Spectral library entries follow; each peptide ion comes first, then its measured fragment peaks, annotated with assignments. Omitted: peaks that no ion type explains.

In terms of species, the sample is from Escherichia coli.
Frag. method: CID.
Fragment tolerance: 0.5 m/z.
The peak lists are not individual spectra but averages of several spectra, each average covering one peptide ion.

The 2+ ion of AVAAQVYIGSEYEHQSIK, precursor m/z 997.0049
540.30	9	b_6
612.50	14	y_5
703.40	10	b_7
741.40	9	y_6
904.40	16	y_7
905.60	9	y_7 iso1
1120.50	23	y_9
1121.50	9	y_9 iso1
1159.60	9	y_10-H2O
1160.60	9	y_10-NH3
1177.40	100	y_10
1178.60	64	y_10 iso1
1290.60	35	y_11
1291.50	28	y_11 iso1
1453.70	52	y_12
1454.60	56	y_12 iso1
1552.80	16	y_13
1553.80	18	y_13 iso1
1646.70	8	b_15
Confidence: firm, 99%

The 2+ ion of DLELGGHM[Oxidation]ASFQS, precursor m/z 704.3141
358.10	4	b_3
471.10	4	b_4
587.80	10	b_11^2
638.00	9	y_12-H2O^2
642.70	20	b_12-H2O^2
651.80	100	b_12^2
880.30	4	y_8
919.20	4	y_9-H2O
937.30	14	y_9
938.30	5	y_9 iso1
940.30	17	b_9
941.40	7	b_9 iso1
1009.30	3	b_10-H2O
1027.30	26	b_10
1028.40	9	b_10 iso1
1050.40	7	y_10
1051.50	5	y_10 iso1
1156.40	5	b_11-H2O
1174.40	27	b_11
1175.40	12	b_11 iso1
Confidence: firm, 99%